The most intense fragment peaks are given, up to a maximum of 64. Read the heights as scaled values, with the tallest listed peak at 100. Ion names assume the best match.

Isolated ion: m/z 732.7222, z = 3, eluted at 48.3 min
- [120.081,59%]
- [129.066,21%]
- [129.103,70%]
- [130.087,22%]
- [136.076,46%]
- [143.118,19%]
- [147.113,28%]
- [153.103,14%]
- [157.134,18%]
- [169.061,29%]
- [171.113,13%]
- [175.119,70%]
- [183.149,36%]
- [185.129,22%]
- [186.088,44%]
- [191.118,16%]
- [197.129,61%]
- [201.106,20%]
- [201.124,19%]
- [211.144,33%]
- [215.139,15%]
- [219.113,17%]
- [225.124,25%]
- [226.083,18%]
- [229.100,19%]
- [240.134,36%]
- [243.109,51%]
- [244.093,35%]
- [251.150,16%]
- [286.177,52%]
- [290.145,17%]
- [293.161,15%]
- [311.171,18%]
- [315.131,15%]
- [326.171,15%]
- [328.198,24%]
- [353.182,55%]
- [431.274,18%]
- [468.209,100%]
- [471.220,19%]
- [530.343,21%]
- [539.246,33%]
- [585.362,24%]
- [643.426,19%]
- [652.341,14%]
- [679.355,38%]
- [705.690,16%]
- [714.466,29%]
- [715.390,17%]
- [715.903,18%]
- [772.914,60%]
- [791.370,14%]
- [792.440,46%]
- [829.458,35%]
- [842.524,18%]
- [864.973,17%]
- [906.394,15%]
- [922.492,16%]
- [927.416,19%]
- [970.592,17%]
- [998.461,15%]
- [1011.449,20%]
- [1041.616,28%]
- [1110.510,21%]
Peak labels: [(175.119, "y1"), (431.274, "y3"), (530.343, "y4"), (643.426, "y5"), (714.466, "y6"), (842.524, "y7"), (1041.616, "y9"), (585.362, "y10^2"), (772.914, "y13^2"), (829.458, "y14^2"), (864.973, "y15^2"), (922.492, "y16^2"), (225.124, "b2"), (353.182, "b3"), (468.209, "b4"), (539.246, "b5"), (197.129, "a2"), (315.131, "int QDA"), (328.198, "int KAQ")]
Candidate peptides: {"[Gln->pyro-Glu]-QIQDAIDMEKAQQALVQKR": 0.99}
Mods: cyclisation to pyroglutamate on the N-terminus
Molecular formula: C93H158N28O31S
Mass error: +3.6 ppm
Matched intensity: 37%
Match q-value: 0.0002
From protein: ATP synthase peripheral stalk subunit b, mitochondrial (Atp5pb, Q9CQQ7)
Residues whose order the peaks leave open: Q1-I2, D7-E9, A11-Q12, Q17-K18

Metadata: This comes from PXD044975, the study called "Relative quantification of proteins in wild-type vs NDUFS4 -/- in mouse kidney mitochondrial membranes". Sample species: Mus musculus. The sample: material: kidney mitochondrial membranes; genotype: wild type; health: healthy; time: age 4-5 weeks. The protease here was trypsin. Recorded with HCD fragmentation (instrument: Q Exactive HF).